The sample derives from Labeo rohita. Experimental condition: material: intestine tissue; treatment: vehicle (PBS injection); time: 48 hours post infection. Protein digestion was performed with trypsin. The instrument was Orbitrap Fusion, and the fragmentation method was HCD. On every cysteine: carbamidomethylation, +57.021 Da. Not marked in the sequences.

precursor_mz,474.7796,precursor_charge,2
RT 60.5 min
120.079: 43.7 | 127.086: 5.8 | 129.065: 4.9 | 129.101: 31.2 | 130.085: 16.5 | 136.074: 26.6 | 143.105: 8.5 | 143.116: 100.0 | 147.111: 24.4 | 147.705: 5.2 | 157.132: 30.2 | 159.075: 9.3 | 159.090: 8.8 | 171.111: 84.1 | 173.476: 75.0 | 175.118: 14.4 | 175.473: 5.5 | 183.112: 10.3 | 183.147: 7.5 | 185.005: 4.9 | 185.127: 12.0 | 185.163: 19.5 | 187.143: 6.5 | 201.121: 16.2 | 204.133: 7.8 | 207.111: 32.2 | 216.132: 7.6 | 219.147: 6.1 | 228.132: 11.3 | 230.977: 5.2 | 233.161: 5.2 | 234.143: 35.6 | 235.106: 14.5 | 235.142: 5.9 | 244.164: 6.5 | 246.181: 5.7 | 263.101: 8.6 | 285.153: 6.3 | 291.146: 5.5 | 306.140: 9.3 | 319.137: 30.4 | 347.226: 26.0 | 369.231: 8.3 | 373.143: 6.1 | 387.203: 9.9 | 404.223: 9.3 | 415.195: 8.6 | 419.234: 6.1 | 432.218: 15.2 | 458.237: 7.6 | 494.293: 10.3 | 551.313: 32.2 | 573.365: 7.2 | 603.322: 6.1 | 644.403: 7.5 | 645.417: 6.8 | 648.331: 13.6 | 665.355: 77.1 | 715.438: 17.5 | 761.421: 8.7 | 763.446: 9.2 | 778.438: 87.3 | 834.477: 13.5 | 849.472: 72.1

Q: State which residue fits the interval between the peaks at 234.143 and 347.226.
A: Between the peaks lies a gap of 113.083, matching leucine or isoleucine (L/I), for which the residue mass is 113.084.

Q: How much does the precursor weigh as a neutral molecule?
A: 947.545 Da, calculated as (m/z − 1.00728) × 2.

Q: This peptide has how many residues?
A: The peptide is 9 residues long.

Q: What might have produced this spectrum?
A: VALNGFLSK
P(correct): 99%

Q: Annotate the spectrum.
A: 147.111 y1 +K, 234.143 y2 +S, 347.226 y3 +L, 494.293 y4 +F, 551.313 y5 +G, 665.355 y6 +N, 778.438 y7 +L, 849.472 y8 +A, 171.111 b2 +VA, 129.101 y1-H2O, 130.085 y1-NH3, 216.132 y2-H2O, 648.331 y6-NH3, 143.116 a2, 157.132 AL-CO internal, 183.112 LS-H2O internal, 185.127 AL internal, 201.121 LS internal, 228.132 LN internal, 285.153 LNG internal, 319.137 NGF internal, 432.218 LNGF internal, 120.079 immonium F

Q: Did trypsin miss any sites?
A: There are none.